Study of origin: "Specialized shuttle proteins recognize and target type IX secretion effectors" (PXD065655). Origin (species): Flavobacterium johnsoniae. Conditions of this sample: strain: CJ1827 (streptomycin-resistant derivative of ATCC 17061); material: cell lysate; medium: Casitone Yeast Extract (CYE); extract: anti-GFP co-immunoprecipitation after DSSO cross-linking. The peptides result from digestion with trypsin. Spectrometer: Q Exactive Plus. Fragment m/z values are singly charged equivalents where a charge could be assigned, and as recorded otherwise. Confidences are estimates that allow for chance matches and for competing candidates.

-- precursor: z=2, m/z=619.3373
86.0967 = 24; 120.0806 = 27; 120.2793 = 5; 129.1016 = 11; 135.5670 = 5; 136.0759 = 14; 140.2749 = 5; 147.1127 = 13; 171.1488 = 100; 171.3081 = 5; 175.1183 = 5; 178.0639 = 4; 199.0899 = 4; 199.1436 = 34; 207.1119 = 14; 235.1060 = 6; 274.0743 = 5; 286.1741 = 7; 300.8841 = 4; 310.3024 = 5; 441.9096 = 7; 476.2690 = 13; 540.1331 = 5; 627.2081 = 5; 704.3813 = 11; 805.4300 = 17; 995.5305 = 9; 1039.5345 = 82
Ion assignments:
- y1, 147.11
- y4, 476.27
- y6, 704.38
- y7, 805.43
- y9, 1039.53
- b2, 199.14
- b3, 286.17
- y1-H2O, 129.10
- a2, 171.15
- internal SF-CO, 207.11
- internal SF, 235.11
- immonium L/I, 86.10
- immonium F, 120.08
Ranked matches:
#1 VVSFTLDTVEK, 99%
Mods: none | Explained intensity: 81% | Bonds covered: 6 of 10 | Precursor neutral mass: 1236.660 Da | Order not fixed by the main ion series: L6-D7, T8-E10